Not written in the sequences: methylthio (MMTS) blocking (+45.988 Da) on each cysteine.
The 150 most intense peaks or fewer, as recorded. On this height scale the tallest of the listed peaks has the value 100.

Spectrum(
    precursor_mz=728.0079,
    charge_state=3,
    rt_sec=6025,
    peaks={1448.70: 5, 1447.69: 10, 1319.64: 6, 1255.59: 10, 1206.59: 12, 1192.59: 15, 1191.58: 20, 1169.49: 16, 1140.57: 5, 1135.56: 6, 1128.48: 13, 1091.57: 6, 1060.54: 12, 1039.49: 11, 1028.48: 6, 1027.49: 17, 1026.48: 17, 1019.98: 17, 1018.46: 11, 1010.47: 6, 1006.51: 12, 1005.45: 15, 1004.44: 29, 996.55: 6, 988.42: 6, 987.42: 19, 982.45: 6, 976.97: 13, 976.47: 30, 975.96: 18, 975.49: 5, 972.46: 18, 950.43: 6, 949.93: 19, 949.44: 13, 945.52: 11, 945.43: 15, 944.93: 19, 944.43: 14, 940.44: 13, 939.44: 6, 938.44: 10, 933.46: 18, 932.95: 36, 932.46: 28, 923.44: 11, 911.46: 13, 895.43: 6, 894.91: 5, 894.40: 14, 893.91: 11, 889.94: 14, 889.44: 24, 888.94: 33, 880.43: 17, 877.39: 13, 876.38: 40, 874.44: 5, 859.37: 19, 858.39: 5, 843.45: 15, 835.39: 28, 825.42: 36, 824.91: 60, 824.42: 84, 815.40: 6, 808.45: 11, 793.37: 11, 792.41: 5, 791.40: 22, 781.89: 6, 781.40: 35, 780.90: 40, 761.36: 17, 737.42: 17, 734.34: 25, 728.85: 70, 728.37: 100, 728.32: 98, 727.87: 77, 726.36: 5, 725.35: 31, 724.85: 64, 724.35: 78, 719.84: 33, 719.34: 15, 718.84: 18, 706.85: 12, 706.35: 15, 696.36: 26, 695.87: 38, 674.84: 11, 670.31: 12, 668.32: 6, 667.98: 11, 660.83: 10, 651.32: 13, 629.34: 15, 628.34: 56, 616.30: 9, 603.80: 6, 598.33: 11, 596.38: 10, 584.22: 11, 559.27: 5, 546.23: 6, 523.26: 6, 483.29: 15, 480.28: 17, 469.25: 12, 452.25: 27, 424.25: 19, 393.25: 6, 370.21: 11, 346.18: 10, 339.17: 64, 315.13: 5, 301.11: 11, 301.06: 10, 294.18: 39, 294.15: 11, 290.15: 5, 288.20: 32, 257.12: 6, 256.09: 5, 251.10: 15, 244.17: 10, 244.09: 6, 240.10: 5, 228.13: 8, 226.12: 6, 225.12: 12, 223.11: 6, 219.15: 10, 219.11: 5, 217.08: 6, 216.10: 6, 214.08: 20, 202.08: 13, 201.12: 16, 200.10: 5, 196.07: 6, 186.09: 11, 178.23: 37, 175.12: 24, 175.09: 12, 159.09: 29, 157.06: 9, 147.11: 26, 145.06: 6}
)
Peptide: GSSSSESLGAQMDHAGTVSVFK
Probability: 0.99
Could also be: none
Elemental formula: C90H144N26O35S
Matched intensity: 36%
Cleavages seen: 17 of 21
Measured neutral mass: 2181.002 Da
Order not fixed by the main ion series: G1-S2, G9-A10, G16-V18
Fragment assignments: y1 (147.11), y2 (294.18), y3 (393.25), y4 (480.28), y7 (737.42), y8 (808.45), y9 (945.52), y10 (1060.54), y11 (1191.58), y12 (1319.64), y14 (1447.69), y14++ (724.35), y15++ (780.90), y16++ (824.42), y17++ (888.94), y18++ (932.46), y19++ (975.96), b2 (145.06), b20++ (944.93), b21++ (1018.46), y12-H2O++ (651.32), y16-H2O++ (815.40), y17-NH3++ (880.43), y18-H2O++ (923.44), y20-H2O++ (1010.47), b3-H2O (214.08), b4-H2O (301.11), int(GAQ) (257.12), int(LGAQ) (370.21), y14++ iso1 (724.85), y14++ iso2 (725.35), y15++ iso1 (781.40), y15++ iso2 (781.89), y16++ iso1 (824.91), y16++ iso2 (825.42), y17++ iso1 (889.44), y17++ iso2 (889.94), y18++ iso1 (932.95), y18++ iso2 (933.46), b20++ iso1 (945.43), y19++ iso1 (976.47), y19++ iso2 (976.97), y11 iso1 (1192.59), y14 iso1 (1448.70)

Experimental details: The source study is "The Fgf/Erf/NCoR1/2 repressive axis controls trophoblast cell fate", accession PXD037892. Origin (species): Mus musculus. The sample: strain: TSGFP trophoblast stem cell line; material: trophoblast stem cells; genotype: Tbl1x-3xFlag overexpression; treatment: PD0325901; dose: 3 µM; extract: anti-FLAG co-immunoprecipitation of nuclear extract, on-bead digest; method: Orbitrap Fusion Lumos. The proteins underwent trypsin digestion. Tandem mass spectra were obtained by HCD.